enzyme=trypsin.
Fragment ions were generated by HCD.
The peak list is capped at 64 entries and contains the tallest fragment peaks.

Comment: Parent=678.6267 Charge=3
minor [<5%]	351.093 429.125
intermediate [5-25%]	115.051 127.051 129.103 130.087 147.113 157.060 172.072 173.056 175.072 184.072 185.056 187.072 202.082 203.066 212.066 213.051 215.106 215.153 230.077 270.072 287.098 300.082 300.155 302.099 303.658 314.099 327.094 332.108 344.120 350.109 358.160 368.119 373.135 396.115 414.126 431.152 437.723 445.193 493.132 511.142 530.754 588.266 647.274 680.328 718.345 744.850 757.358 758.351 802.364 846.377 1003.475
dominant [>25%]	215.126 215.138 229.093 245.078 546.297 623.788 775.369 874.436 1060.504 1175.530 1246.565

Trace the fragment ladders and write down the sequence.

The neutral mass is 2032.858 Da for the 3+ precursor at m/z 678.6267.

y ladder, read from the C-terminal end, beginning with water plus a proton (19.018):
y1 147.113: +128.095 = K
y? 546.297: +399.184 = an unassigned stretch
y? 718.345: +172.048 = possibly D + G
y? 775.369: +57.024 = G
y? 874.436: +99.067 = V
y? 1003.475: +129.039 = E
y? 1060.504: +57.029 = G
y? 1175.530: +115.026 = tentatively D
y? 1246.565: +71.035 = A
From the last y ion up to MH+: 787.30 = an unassigned stretch

b series, reading in from the N-terminus, initial value a proton (1.007):
b? 115.051: +114.044 = tentatively N, or G + G
b? 229.093: +114.042 = N
b? 344.120: +115.027 = D
b? 431.152: +87.032 = S

Joining the ladders at b 431.152 and y 1246.565: 357.16 = an unassigned stretch

What the steps support is <114.044>NDS<357.16>A<115.026>GEVG<172.048><399.184>K; they leave the rest open.

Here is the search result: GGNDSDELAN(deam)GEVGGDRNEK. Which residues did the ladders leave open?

114.044 Da is GG, whose residues add up to 114.043.
357.16 Da is DEL, whose residues add up to 357.154.
115.026 Da is N(deam), whose residues add up to 115.027.
172.048 Da is GD, whose residues add up to 172.048.
399.184 Da is RNE, whose residues add up to 399.187.
Total: 2032.857 Da calculated, 2032.858 Da from the precursor.

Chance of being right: 0.99
Peak assignments: 775.369 y_7; 1060.504 y_10; 874.436 y_8; 623.788 y_12²⁺; 1246.565 y_12; 245.078 int DE; 1175.530 y_11; 229.093 b_3; 546.297 y_4; 530.754 y_10²⁺; 332.108 int SDE; 344.120 b_4; 203.066 int DS; 230.077 int ND; 358.160 int DEL; 115.051 b_2; 680.328 y_13²⁺; 187.072 int AN(deam); 302.099 int N(deam)GE; 802.364 y_15²⁺; 129.103 y_1-H2O; 327.094 b_4-NH3; 172.072 int GN; 757.358 y_7-H2O; 185.056 int DS-H2O; 588.266 y_11²⁺; 147.113 y_1; 1003.475 y_9; 718.345 y_6; 445.193 int SDEL; 202.082 int ND-CO; 744.850 y_14²⁺; 173.056 int N(deam)G; 175.072 int DS-CO; 287.098 int GND; 414.126 b_5-NH3; 437.723 y_8²⁺; 212.066 b_3-NH3; 314.099 int SDE-H2O; 373.135 int AN(deam)GE; 431.152 b_5; 300.155 int LAN(deam); 130.087 y_1-NH3